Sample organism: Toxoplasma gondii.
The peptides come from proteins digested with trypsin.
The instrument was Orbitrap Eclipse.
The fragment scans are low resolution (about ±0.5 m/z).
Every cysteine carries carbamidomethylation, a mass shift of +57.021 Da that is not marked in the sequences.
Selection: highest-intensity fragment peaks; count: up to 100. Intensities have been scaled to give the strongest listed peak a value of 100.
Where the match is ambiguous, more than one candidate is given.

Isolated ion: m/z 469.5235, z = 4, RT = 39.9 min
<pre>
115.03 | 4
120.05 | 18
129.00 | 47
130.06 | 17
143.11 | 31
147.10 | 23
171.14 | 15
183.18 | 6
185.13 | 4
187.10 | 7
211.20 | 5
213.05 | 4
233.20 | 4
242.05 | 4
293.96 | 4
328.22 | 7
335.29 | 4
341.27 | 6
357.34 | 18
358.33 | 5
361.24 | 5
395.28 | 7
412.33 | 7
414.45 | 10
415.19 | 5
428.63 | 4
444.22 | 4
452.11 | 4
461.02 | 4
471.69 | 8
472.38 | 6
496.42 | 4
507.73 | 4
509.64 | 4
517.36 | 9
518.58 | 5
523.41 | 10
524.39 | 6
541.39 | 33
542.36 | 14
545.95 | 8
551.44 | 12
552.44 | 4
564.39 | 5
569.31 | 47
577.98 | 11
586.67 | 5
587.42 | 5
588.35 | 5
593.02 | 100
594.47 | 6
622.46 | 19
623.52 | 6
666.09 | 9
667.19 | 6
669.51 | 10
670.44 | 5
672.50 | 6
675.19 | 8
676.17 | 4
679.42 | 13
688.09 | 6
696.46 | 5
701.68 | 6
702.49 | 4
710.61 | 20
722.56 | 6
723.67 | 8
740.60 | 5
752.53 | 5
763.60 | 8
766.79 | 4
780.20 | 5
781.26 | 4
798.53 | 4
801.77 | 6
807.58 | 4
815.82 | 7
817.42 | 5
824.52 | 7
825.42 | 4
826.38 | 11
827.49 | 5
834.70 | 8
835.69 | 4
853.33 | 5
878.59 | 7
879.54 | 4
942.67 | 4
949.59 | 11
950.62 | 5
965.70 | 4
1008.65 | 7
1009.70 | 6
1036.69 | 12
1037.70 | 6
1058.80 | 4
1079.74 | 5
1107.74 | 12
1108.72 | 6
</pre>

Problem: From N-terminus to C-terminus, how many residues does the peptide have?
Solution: Its length is 18 residues.

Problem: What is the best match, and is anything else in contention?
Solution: VAALRPLPDDSAKPSPLK, 99%

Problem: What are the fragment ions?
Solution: 593.02 -> y17³⁺, 569.31 -> y16³⁺, 129.00 -> y1-H2O, 541.39 -> y5, 143.11 -> a2, 147.10 -> y1, 357.34 -> y3, 171.14 -> b2, 542.36 -> y5+i, 577.98 -> y11²⁺, 523.41 -> y5-H2O, 669.51 -> y6, 414.45 -> y8²⁺, 670.44 -> y6+i, 358.33 -> y3+i, 740.60 -> y7, 942.67 -> y9